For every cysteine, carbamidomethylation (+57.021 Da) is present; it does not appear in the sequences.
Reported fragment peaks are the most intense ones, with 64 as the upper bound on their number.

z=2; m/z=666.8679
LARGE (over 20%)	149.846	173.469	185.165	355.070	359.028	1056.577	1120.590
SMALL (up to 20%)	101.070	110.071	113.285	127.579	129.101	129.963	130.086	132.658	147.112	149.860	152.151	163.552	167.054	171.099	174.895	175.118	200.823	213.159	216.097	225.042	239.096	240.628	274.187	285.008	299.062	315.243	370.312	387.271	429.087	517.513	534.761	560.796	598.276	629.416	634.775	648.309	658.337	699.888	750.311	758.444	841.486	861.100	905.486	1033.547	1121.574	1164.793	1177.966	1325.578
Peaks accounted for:
mz,ion
101.070,imm(Q)
175.118,y1
185.165,a2
213.159,b2
274.187,y2
387.271,y3
560.796,y8++
629.416,y4
758.444,y5
841.486,y6-CH4SO
905.486,y6
1033.547,y7
1056.577,y8-CH4SO
1120.590,y8
Shortlist:
1. VLSQM(ox)EK(gg)IVR (confidence 0.99)
Formula: C56H101N17O18S
Calculated monoisotopic mass: 1331.7231 Da
Matched intensity: 34%
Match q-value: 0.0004
Source protein: Aspartate aminotransferase, cytoplasmic (Got1, P05201)
Organism: Mus musculus
Precursor neutral mass: 1331.721 Da
Residues whose order the peaks leave open: V1-L2

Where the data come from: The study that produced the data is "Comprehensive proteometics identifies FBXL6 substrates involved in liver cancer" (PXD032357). Sample organism: Mus musculus. Tissue ground in liquid nitrogen, lysed in 8 M urea with protease inhibitors and sonicated; proteins digested and ubiquitinated peptides enriched for label-free quantitative ubiquitomics on an Orbitrap Fusion. The proteins were cleaved with trypsin. Instrument: Orbitrap Fusion; fragmentation: HCD.